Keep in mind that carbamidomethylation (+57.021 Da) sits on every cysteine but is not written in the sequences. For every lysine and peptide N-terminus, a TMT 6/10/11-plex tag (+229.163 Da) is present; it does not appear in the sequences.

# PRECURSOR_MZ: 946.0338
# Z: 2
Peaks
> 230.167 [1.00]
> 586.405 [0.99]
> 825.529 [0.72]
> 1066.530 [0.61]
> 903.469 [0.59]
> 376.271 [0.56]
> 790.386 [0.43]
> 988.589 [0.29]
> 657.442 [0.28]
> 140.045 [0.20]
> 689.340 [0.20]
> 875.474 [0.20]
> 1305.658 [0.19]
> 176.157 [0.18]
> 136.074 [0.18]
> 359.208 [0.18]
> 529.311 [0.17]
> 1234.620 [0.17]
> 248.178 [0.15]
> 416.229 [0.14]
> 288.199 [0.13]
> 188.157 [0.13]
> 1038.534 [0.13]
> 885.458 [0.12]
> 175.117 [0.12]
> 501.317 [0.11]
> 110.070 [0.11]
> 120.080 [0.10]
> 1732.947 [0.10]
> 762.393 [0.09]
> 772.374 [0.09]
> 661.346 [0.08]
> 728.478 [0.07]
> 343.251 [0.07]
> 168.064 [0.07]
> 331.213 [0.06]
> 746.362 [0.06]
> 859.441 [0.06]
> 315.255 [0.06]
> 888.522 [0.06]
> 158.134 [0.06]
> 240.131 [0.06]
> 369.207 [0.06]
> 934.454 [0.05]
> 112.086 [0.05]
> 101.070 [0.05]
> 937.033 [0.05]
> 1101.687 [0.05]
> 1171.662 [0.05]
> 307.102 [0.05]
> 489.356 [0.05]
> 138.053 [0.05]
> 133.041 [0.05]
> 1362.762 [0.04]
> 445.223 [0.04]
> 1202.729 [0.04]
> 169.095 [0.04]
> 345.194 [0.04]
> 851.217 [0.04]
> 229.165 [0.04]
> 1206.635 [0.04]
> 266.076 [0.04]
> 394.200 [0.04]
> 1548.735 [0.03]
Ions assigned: 133.04 (imm C(cam)); 136.07 (imm Y); 169.10 (internal PA); 230.17 (cleaved tag); 240.13 (internal PAA); 331.21 (a1); 359.21 (b1); 376.27 (y1); 416.23 (b2); 489.36 (y2); 501.32 (a3); 529.31 (b3); 586.41 (y3); 657.44 (y4); 661.35 (a4); 689.34 (b4); 728.48 (y5); 762.39 (a5); 772.37 (b5-H2O); 790.39 (b5); 825.53 (y6); 875.47 (a6); 885.46 (b6-H2O); 903.47 (b6); 937.03 (prec-H2O^2+); 988.59 (y7); 1038.53 (a7); 1066.53 (b7); 1202.73 (y9); 1234.62 (b9); 1305.66 (b10)
Candidate: EGLCTIYPAAPLK
Conf.: secure
Formula: C81[13C]8H145N17[15N]2O23S | Monoisotopic mass: 1890.0691 Da | Share of listed intensity explained: 77% | Bonds covered: 12 of 12 | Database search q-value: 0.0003 | Observed mass: 1890.053 Da | Order taken from the database: none

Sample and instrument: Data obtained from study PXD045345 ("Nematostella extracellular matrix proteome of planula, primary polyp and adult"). Organism(s): Nematostella vectensis. Conditions of this sample: material: decellularized mesoglea (extracellular matrix). Cleaved with trypsin. Acquired on Q Exactive.